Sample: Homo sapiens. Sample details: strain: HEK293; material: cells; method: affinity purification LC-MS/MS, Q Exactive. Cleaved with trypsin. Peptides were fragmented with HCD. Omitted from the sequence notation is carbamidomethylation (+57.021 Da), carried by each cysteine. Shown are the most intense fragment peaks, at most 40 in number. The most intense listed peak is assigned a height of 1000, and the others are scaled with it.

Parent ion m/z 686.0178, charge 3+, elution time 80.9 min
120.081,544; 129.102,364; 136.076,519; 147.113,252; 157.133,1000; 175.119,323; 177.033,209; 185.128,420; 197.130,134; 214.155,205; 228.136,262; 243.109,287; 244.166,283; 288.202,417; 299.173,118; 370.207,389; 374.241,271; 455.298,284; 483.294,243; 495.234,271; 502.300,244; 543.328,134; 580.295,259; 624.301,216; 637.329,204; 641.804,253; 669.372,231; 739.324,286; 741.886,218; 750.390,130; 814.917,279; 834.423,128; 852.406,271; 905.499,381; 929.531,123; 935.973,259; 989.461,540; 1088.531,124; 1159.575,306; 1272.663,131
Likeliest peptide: ALNQEQVIAVHIDNGFMR selected as M+1 (confidence 90%)
Chemical formula: C89H143N27O27S
Bond coverage: 12 of 17
Organism: Homo sapiens
Observed mass: 2055.032 Da (M+1 peak)
Order not fixed by the main ion series: A1-L2, Q6-V7, N14-M17
Annotated peaks:
m/z 120.081: imm(F)
m/z 157.133: a2
m/z 175.119: y1
m/z 185.128: b2
m/z 228.136: int. LN
m/z 243.109: int. NQ
m/z 299.173: b3
m/z 495.234: y8(2+)
m/z 580.295: y10(2+)
m/z 624.301: y5
m/z 739.324: y6
m/z 741.886: y13-NH3(2+)
m/z 750.390: y13(2+)
m/z 814.917: y14(2+)
m/z 852.406: y7
m/z 935.973: y16(2+)
m/z 989.461: y8
m/z 1088.531: y9
m/z 1159.575: y10
m/z 1272.663: y11